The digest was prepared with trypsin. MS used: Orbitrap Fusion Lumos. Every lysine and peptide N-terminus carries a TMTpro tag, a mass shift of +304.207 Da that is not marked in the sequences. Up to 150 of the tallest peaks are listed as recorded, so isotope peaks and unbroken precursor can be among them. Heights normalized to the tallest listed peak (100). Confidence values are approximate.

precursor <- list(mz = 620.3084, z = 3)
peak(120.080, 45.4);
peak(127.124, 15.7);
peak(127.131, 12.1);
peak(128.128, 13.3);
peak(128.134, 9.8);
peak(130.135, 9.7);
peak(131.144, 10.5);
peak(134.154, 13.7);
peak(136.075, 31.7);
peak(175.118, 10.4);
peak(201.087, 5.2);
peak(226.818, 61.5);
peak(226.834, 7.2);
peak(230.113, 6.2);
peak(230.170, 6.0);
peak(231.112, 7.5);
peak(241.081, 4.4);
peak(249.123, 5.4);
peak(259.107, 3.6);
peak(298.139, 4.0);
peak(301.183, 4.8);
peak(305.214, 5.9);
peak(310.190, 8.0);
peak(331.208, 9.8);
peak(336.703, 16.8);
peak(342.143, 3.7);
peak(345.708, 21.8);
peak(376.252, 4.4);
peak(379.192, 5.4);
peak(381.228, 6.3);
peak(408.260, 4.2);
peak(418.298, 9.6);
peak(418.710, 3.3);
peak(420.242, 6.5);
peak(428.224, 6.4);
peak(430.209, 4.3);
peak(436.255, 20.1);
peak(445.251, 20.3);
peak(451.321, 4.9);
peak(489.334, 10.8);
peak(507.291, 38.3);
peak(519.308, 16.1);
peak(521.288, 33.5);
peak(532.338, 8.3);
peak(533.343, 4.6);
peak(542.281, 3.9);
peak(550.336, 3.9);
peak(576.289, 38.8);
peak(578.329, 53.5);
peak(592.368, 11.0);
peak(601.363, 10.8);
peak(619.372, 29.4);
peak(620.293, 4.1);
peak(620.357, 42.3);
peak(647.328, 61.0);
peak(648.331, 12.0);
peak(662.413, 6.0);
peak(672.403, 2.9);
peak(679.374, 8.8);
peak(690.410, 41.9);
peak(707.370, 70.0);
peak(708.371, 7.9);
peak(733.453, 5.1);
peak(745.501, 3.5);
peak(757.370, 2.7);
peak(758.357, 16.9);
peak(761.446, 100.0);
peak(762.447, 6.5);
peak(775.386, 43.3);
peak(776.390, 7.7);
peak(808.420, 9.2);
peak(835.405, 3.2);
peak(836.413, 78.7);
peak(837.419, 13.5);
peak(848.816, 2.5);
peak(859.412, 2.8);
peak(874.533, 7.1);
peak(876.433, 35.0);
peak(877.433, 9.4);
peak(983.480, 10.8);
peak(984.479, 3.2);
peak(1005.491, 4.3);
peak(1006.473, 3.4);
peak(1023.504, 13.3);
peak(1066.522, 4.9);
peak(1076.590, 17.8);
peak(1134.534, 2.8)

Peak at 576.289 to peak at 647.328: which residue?
That is a gap of 71.039, so it matches alanine (A) (residue mass 71.037).

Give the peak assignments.
b5 (836.413), b4 (707.370), y6 (647.328), b3 (578.329), imm. F (120.080), y7 (775.386), y5 (576.289), b2 (507.291), y8 (876.433), y4 (445.251), b1 (436.255), y7-17 (758.357), tag reporter (127.124), tag reporter (134.154), b5 iso1 (837.419), tag reporter (128.128), y9 (1023.504), tag reporter (127.131), y6 iso1 (648.331), b6 (983.480), tag reporter (131.144), y1 (175.118), y3 (331.208), tag reporter (128.134), tag reporter (130.135), y8 iso1 (877.433), a5 (808.420), a4 (679.374), b4 iso1 (708.371), y7 iso1 (776.390), int. FT-18 (231.112), y4-17 (428.224), int. TQ (230.113), intact tag (305.214), int. FT (249.123), int. AE (201.087), b7-18 (1066.522), y8-17^2+ (430.209), y9-18 (1005.491), a1 (408.260), a3 (550.336), y9-17 (1006.473), b6 iso1 (984.479), y10-18 (1134.534), y8-17 (859.412)

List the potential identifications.
MAAEEFTQAMNGVR (99%)